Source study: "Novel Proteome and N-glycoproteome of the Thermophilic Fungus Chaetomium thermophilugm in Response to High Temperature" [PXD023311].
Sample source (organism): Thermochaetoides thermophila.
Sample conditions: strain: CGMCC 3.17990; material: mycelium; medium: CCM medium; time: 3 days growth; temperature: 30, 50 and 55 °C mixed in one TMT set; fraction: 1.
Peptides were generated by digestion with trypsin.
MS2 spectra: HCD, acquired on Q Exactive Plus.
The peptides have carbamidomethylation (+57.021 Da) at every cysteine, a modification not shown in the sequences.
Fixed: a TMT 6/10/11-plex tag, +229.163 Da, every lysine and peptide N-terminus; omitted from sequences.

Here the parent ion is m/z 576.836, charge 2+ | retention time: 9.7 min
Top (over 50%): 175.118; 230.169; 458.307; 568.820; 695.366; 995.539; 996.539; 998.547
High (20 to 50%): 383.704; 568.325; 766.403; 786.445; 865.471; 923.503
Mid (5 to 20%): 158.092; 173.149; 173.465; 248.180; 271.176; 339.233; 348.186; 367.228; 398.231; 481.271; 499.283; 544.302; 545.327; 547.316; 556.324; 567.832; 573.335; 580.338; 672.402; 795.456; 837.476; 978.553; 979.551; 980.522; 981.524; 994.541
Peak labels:
  175.118 y1 +R
  458.307 y4 +AVI
  573.335 y5 +D
  672.402 y6 +V
  786.445 y7 +N
  367.228 b1 +H
  481.271 b2 +N
  580.338 b3 +V
  695.366 b4 +D
  348.186 b4++
  766.403 b5 +A
  383.704 b5++
  865.471 b6 +V
  978.553 b7 +I
  158.092 y1-NH3
  271.176 y2-NH3
  339.233 a1
  837.476 a6
  567.832 prec-H2O++
  568.325 prec-NH3++
  230.169 cleaved tag
Peptide candidates: {"HNVDAVIR": "almost certain"}
Mods: only the fixed ones | Formula: C47[13C]4H86N15[15N]O14 | Calculated monoisotopic mass: 1151.6614 Da | Matched intensity: 53% | Cleavages seen: 7 of 7 | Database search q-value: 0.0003 | From protein: ABC transporter domain-containing protein (CTHT_0043490, G0S8U8) | Protein's organism: Chaetomium thermophilum | Residues the ladder does not order: none